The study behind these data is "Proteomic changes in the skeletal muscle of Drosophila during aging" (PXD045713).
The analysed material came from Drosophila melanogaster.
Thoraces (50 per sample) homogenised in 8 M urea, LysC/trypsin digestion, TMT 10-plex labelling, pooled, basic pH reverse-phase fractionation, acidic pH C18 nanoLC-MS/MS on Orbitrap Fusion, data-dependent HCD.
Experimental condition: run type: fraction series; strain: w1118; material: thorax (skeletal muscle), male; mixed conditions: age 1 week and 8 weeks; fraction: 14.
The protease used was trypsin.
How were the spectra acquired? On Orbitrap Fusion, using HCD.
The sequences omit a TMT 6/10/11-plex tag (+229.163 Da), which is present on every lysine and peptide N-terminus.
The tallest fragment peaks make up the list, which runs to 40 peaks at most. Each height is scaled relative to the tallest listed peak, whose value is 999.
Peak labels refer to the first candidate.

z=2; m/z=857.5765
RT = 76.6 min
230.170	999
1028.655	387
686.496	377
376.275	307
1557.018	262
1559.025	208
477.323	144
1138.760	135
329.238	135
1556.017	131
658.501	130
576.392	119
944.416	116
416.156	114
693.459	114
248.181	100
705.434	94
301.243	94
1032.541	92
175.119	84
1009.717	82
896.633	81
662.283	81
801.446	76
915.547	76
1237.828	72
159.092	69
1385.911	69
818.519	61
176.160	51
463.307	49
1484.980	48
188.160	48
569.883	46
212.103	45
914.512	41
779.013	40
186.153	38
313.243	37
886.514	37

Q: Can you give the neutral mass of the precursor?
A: The expression (m/z − 1.00728) × 2 evaluates to 1713.138 Da.

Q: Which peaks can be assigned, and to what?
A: 376.275 [y1 +K], 477.323 [y2 +T], 576.392 [y3 +V], 705.434 [y4 +E], 818.519 [y5 +L], 1028.655 [y7 +PL], 1385.911 [y8 +K], 693.459 [y8^2], 329.238 [b1 +V], 686.496 [b2 +K], 896.633 [b4 +PL], 1009.717 [b5 +L], 1138.760 [b6 +E], 569.883 [b6^2], 1237.828 [b7 +V], 301.243 [a1], 658.501 [a2], 230.170 [whole tag]

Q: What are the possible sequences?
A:
- VKPLLEVTK: 99%

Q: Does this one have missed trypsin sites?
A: No, none.

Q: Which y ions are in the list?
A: y1, y2, y3, y4, y5, y7 and y8.

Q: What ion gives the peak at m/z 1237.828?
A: m/z 1237.828 is assigned as b7, that is, the first 7 residues (VKPLLEV), charge 1+.